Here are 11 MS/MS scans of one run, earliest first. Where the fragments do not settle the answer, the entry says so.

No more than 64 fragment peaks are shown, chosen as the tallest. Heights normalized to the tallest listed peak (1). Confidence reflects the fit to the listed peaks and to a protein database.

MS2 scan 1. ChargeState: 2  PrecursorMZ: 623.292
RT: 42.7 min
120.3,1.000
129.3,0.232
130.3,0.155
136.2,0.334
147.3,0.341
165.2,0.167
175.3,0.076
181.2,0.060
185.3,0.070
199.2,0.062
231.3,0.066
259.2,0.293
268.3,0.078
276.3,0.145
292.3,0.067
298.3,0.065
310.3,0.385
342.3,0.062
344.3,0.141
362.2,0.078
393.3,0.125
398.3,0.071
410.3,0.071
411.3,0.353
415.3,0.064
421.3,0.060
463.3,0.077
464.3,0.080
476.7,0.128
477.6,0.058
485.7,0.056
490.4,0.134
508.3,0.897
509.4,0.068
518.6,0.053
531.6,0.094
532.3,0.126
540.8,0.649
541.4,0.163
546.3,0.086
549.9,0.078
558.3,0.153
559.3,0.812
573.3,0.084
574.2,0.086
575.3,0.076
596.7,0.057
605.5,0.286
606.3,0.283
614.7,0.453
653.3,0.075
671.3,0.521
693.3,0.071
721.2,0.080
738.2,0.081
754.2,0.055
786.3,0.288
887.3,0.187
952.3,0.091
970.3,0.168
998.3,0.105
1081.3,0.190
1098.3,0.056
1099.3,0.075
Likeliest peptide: FQT(-h2o)TDYPTYK (confidence 85%) or other (confidence 15%)
Fragment matches: y_4 at 508.3; y_5 at 671.3; parent-H2O++ at 614.7; y_2 at 310.3; y_3 at 411.3; y_1 at 147.3; imm Y at 136.2; b_2-NH3 at 259.2; y_6 at 786.3; y_7 at 887.3; y_8 at 970.3; b_5-NH3 at 558.3; b_2 at 276.3; y_4-H2O at 490.4; y_8-H2O++ at 476.7; y_3-H2O at 393.3; b_6 at 738.2; b_6-NH3 at 721.2; y_9++ at 549.9; y_5-H2O at 653.3; b_9 at 1099.3; y_4 isotope at 509.4; y_2-H2O at 292.3; b_3-NH3 at 342.3; y_8++ at 485.7

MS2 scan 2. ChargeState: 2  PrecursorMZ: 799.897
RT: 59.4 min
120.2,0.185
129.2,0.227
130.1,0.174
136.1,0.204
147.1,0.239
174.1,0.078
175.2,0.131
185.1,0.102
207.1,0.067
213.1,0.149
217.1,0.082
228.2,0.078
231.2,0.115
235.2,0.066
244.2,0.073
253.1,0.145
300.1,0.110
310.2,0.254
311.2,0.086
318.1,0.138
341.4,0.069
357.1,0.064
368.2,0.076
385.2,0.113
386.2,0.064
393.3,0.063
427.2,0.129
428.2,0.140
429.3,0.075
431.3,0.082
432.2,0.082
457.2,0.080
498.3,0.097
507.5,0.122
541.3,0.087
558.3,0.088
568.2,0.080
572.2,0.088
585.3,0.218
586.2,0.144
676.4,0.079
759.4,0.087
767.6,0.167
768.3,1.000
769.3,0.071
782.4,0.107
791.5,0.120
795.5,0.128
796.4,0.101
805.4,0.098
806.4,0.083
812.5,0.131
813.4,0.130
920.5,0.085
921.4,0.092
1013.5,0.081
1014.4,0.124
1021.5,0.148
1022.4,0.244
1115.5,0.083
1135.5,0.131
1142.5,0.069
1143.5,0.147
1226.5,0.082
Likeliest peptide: LRDLSPLW(diox)EM(ox)YK (confidence 90%)
Fragment matches: y_2 at 310.2; y_1 at 147.1; y_1-H2O at 129.2; b_5 at 585.3; imm Y at 136.1; b_2-NH3 at 253.1; y_4 at 586.2; b_7 at 795.5; y_7 at 1014.4; b_3 at 385.2; b_4 at 498.3; b_8 at 1013.5; y_3 at 457.2; b_3-NH3 at 368.2; b_9 at 1142.5; a_3 at 357.1

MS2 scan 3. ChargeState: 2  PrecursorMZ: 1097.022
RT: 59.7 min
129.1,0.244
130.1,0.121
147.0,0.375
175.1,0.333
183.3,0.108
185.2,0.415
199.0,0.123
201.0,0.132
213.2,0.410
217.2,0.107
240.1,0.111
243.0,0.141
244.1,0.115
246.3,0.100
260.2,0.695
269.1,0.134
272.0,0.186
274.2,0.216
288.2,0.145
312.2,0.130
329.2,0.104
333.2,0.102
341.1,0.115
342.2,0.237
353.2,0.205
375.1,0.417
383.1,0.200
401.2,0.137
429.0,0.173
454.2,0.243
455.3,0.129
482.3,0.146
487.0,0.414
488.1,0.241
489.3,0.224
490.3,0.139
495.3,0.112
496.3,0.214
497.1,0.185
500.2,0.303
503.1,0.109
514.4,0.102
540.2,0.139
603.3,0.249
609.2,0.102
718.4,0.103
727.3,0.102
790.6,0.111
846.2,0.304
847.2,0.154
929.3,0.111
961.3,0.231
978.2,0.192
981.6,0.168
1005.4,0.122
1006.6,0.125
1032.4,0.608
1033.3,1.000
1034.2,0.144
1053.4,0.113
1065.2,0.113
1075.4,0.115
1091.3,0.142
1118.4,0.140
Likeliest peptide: VLESAIAN(-nh3)AEHNDGADIDDLK (confidence 65%) or other (confidence 35%)
Fragment matches: y_2 at 260.2; y_3 at 375.1; a_2 at 185.2; b_2 at 213.2; y_1 at 147.0; y_8 at 846.2; b_5 at 500.2; y_5 at 603.3; y_1-H2O at 129.1; b_3 at 342.2; y_9 at 961.3; b_4 at 429.0; b_10 at 981.6; y_8 isotope at 847.2; b_5-H2O at 482.3; b_11 at 1118.4; a_4 at 401.2; y_10 at 1075.4; y_6 at 718.4

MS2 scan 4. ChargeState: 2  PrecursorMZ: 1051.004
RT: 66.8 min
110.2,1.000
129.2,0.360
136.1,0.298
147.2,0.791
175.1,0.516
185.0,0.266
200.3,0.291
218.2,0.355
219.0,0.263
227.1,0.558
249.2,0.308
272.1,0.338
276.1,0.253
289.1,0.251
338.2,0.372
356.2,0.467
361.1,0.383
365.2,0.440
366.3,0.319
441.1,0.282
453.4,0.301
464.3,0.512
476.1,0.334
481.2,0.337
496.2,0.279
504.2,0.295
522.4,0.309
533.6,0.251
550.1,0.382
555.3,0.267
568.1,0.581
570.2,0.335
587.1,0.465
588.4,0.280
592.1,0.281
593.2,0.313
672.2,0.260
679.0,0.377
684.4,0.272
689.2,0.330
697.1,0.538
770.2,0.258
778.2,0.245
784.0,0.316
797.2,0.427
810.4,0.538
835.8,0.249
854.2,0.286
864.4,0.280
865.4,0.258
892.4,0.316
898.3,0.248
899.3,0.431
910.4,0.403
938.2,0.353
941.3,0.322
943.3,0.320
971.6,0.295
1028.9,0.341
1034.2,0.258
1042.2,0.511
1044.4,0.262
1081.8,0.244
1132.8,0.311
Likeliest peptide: (ac)-TTGEHEVNFQVHSEVFAK (confidence 90%)
Fragment matches: imm H at 110.2; y_1 at 147.2; b_2-H2O at 227.1; y_4 at 464.3; parent-H2O++ at 1042.2; y_3 at 365.2; b_8 at 910.4; y_1-H2O at 129.2; y_2 at 218.2; b_8-H2O at 892.4; y_5 or b_10++ at 593.2; b_7-H2O at 778.2

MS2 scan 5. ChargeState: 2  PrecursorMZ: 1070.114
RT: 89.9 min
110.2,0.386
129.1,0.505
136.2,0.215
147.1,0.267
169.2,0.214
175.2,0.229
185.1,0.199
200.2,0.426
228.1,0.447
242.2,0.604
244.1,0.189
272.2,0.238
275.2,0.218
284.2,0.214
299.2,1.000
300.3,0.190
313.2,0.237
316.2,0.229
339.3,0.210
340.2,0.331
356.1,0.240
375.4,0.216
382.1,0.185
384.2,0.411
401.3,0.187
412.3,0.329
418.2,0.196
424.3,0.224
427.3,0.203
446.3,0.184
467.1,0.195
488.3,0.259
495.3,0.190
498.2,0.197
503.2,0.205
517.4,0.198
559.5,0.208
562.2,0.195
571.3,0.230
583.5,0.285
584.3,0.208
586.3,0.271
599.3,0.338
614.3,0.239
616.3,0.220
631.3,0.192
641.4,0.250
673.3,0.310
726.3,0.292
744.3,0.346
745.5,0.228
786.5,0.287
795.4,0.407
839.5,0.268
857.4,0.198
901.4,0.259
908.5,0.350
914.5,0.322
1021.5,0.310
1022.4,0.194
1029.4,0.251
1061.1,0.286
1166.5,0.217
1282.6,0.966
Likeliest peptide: IQGIGAGFIPGNLDLK(cam)LIDK (confidence 70%) or other (confidence 30%)
Fragment matches: b_3 at 299.2; y_11 at 1282.6; b_2 at 242.2; y_1-H2O at 129.1; a_4 at 384.2; b_8 at 744.3; b_4 at 412.3; y_5 at 673.3; b_8-H2O at 726.3; y_6 at 786.5; parent-H2O++ at 1061.1; b_9-H2O at 839.5; y_1 at 147.1; y_7 at 901.4; y_4 at 488.3; y_3 at 375.4; b_9 at 857.4; y_2-H2O at 244.1

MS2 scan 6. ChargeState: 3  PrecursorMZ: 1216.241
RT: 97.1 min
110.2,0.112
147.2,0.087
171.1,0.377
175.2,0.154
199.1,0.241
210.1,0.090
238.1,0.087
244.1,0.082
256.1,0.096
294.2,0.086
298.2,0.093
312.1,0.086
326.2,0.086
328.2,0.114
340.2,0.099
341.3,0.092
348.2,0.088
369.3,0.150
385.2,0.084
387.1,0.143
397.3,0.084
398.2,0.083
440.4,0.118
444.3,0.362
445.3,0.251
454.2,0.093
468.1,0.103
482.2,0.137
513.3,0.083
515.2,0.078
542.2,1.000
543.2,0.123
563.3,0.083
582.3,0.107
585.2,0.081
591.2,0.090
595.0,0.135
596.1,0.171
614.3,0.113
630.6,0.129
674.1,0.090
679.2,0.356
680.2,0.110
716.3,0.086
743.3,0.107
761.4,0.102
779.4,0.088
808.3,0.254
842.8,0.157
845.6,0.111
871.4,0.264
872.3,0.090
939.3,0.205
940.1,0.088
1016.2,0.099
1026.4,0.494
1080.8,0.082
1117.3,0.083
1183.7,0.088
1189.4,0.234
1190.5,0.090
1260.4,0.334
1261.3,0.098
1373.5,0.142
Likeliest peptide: no peptide assigned

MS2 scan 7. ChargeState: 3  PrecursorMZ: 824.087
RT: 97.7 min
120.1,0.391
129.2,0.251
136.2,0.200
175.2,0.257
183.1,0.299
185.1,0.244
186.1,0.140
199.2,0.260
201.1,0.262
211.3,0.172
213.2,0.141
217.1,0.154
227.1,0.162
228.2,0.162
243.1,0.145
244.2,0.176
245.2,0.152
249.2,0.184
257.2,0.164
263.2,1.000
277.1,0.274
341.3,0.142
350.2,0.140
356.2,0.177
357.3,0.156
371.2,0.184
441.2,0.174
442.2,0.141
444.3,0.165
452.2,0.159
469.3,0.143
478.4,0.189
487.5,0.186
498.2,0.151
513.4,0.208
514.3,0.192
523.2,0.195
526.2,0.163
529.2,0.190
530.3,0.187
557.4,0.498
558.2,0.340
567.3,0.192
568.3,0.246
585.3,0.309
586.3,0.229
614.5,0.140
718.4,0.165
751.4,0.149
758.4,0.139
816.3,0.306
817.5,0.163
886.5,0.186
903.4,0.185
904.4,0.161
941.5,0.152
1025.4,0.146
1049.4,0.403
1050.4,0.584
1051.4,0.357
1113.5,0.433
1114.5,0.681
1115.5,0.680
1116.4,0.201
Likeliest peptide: QGAVSAAPFGSASILPISW(diox)M(ox)YIR (confidence 40%) or other (confidence 60%)
Fragment matches: b_13-H2O++ or y_8++ at 557.4; y_8 at 1113.5; imm F at 120.1; b_7 at 585.3; y_5 at 816.3; y_1 at 175.2; b_7-NH3 at 568.3; imm Y at 136.2; b_7-H2O at 567.3; b_11-H2O++ at 478.4; b_11++ at 487.5; b_10 at 886.5; y_6 at 903.4; b_4 at 356.2; b_3 at 257.2; y_5 isotope at 817.5; y_6++ at 452.2

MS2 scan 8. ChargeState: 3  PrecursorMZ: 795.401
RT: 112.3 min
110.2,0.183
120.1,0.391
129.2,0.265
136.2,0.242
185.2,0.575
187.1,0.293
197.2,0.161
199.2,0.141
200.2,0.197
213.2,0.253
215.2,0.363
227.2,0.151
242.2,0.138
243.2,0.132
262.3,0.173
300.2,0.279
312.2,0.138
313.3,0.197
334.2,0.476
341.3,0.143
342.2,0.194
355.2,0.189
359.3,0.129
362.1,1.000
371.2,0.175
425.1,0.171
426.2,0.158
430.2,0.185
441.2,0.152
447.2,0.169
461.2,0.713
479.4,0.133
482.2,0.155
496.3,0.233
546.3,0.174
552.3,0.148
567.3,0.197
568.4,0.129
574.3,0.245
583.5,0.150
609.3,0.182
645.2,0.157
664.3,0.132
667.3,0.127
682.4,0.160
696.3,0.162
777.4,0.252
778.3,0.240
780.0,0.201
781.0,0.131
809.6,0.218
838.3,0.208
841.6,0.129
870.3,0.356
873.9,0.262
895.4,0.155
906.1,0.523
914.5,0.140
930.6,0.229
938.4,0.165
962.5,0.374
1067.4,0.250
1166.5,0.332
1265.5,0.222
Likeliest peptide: (ac)-DGFVIAGGGGM(ox)VVVEELEHALAR (confidence 85%) or other (confidence 15%)
Fragment matches: b_3 at 362.1; b_4 at 461.2; y_18++ at 906.1; a_3 at 334.2; imm F at 120.1; y_19++ at 962.5; b_2 at 215.2; y_17++ at 870.3; y_10 at 1166.5; a_2 at 187.1; y_9 at 1067.4; b_5 at 574.3; y_11 at 1265.5; y_7 at 809.6; y_5 at 567.3; y_3-NH3 at 342.2; y_4 at 430.2; imm H at 110.2; a_5 at 546.3; y_8 at 938.4; y_6 at 696.3; b_6 at 645.2; y_3-H2O at 341.3; y_3 at 359.3

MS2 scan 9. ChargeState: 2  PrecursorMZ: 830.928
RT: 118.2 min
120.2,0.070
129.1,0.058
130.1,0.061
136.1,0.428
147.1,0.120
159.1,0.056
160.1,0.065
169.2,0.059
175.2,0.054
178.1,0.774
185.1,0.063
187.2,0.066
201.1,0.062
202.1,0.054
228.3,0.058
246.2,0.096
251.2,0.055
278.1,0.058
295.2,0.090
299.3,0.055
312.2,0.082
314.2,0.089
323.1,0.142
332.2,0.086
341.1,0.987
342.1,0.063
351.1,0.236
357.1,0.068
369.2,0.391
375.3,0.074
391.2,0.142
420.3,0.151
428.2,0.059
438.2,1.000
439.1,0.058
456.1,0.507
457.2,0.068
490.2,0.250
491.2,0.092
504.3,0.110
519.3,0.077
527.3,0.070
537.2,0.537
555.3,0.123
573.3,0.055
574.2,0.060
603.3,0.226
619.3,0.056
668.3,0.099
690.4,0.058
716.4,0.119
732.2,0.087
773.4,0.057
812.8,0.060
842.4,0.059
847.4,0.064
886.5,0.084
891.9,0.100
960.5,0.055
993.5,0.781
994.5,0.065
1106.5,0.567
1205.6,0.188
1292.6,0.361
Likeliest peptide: (ac)-YYSVIYNLIDEVK (confidence 85%) or other (confidence 15%)
Fragment matches: b_3-H2O at 438.2; a_2 at 341.1; y_8 at 993.5; a_1 at 178.1; y_9 at 1106.5; b_4-H2O at 537.2; b_3 at 456.1; imm Y at 136.1; b_2 at 369.2; y_11 at 1292.6; y_4 at 490.2; b_2-H2O at 351.1; y_5 at 603.3; y_10 at 1205.6; b_4 at 555.3; y_1 at 147.1; y_6 at 716.4; b_5 at 668.3; y_2 at 246.2; y_4 isotope at 491.2; y_3 at 375.3; a_4 at 527.3; y_3-H2O at 357.1; b_3 isotope at 457.2; y_8 isotope at 994.5; y_1-NH3 at 130.1; a_3 at 428.2; y_2-H2O at 228.3; y_1-H2O at 129.1

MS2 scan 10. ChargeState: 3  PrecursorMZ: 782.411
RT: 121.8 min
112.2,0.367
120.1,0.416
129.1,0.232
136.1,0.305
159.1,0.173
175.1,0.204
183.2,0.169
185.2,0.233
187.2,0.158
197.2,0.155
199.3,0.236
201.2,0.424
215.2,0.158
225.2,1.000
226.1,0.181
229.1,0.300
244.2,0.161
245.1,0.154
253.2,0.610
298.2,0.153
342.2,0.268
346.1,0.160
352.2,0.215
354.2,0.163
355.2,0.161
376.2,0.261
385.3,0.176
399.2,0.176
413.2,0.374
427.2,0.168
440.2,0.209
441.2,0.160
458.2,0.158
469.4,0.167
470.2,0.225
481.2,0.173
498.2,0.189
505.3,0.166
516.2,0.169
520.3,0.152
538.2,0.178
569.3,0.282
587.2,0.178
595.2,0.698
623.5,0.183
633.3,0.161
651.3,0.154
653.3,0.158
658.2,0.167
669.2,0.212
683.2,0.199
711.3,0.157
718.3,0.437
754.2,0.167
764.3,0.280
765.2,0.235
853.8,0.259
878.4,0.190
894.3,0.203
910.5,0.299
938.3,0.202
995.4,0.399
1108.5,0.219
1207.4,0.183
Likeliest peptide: (+26)-LIVEGDDAVAEVLTLWPHADR (confidence 90%)
Fragment matches: a_2 at 225.2; y_5 at 595.2; b_2 at 253.2; y_8 at 995.4; a_9 at 910.5; y_6-NH3 at 764.3; y_9 at 1108.5; b_3 at 352.2; y_1 at 175.1; y_7 at 894.3; b_9 at 938.3; y_4 or y_8++ at 498.2; b_5 at 538.2; imm W at 159.1; b_4 or y_4-NH3 at 481.2; b_10++ at 505.3; b_6 at 653.3; y_5++ at 298.2

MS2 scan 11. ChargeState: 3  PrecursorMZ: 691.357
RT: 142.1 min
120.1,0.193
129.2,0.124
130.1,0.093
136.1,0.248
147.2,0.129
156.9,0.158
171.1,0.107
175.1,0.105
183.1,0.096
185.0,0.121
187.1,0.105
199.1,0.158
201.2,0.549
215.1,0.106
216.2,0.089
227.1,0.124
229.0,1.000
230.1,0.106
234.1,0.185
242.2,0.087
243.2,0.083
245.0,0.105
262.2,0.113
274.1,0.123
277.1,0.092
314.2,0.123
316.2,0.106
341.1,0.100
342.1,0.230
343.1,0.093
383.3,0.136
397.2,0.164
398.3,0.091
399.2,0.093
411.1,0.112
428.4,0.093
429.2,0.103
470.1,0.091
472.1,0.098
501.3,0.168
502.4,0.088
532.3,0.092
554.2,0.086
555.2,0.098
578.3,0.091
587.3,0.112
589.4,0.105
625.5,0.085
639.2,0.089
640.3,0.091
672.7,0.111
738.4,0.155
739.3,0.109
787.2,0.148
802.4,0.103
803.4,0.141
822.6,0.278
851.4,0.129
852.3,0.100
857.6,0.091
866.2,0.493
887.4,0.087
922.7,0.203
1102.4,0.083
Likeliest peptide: (+26)-SDLSADINEHLIVELYSK (confidence 85%) or other (confidence 15%)
Fragment matches: b_2 at 229.0; a_2 at 201.2; y_15++ at 866.2; y_14++ at 822.6; imm Y at 136.1; b_3 at 342.1; y_16++ at 922.7; y_2 at 234.1; y_3 at 397.2; y_3++ at 199.1; y_6 at 738.4; y_1 at 147.2; y_7 at 851.4; a_3 at 314.2; a_6 at 587.3; b_4-H2O or y_10+++ at 411.1; b_4 at 429.2; b_10++ at 555.2; y_5 at 639.2

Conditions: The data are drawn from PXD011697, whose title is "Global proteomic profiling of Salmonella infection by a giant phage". The sample derives from Salmonella phage SPN3US. Proteolytic enzyme: trypsin. Analysis was carried out on Orbitrap Fusion Lumos. Low-resolution MS/MS; allow 0.5 m/z on fragment masses.